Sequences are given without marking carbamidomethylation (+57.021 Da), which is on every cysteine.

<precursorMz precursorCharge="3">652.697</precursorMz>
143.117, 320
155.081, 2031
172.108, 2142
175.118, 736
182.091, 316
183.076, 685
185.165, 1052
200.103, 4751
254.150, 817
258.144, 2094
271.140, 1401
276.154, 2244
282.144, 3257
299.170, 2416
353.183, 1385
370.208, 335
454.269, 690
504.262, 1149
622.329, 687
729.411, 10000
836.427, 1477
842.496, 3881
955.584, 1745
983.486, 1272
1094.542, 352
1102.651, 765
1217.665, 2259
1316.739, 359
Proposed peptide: QAVAQAAVDFILPKLDEK (confidence 99%)
Calculated mass: 1955.0728 Da; Cleavages seen: 11 of 17; Protein match: Ribose-5-phosphate isomerase A (rpiA, Q88CN0); Protein's organism: Pseudomonas putida; Measured neutral mass: 1955.069 Da; Order not shown by the fragments: Q1-A2, Q5-A7, P13-K14, L15-D16, E17-K18
Assigned peaks: 172.11 a2 | 182.09 b2-H2O | 183.08 b2-NH3 | 200.10 b2 | 258.14 y2-H2O | 271.14 internal AQA | 276.15 y2 | 282.14 b3-NH3 | 299.17 b3 | 353.18 b4-NH3 | 370.21 b4 | 504.26 y4 | 622.33 b7-H2O | 729.41 y6 | 836.43 b9-H2O | 842.50 y7 | 955.58 y8 | 983.49 b10-H2O | 1102.65 y9 | 1217.67 y10 | 1316.74 y11

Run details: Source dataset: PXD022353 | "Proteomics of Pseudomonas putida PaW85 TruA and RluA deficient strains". The sample originates from Pseudomonas putida KT2440. The sample: strain: PaW85 (KT2440 isogenic); material: whole cells; genotype: truA deletion; medium: M9 glucose + casamino acids; time: mid-log phase. Cleavage enzyme: trypsin. Source instrument: LTQ Orbitrap XL.